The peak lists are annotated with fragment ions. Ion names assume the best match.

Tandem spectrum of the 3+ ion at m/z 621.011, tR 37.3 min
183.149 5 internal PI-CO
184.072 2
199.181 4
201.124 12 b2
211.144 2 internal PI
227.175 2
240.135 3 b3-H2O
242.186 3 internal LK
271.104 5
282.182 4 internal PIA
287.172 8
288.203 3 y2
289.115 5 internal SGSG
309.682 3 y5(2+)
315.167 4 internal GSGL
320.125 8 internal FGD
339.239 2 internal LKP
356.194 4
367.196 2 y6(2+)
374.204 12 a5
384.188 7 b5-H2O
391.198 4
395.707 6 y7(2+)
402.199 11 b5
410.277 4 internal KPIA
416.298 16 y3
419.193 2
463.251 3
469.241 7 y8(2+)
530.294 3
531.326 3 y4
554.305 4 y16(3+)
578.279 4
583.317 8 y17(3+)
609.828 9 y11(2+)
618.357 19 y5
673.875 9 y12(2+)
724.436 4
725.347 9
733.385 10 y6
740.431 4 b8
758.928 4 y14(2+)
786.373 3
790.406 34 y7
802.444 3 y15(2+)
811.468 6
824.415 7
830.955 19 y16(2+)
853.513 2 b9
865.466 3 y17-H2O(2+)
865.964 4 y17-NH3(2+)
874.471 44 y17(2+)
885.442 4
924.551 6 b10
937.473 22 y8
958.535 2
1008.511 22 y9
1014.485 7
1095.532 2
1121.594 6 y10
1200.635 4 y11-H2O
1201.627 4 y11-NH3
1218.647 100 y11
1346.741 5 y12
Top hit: ISGSGLKPIAFGDSDKLR
Conf.: 99%
Not ruled out: none close
Modified residues: none | Calculated mass: 1860.0105 Da | Share of listed intensity explained: 85% | Bonds covered: 16 of 17 | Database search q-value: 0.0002 | From protein: Serine protease (CT1447, Q8KCH4) | Location: 180-197

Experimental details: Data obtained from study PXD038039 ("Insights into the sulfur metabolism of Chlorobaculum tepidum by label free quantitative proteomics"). The sample was taken from Chlorobaculum tepidum TLS. Sample details: material: extracellular sulfur globules; time: 40 hours post incubation. The proteins underwent trypsin digestion. Note that fragmentation was by HCD.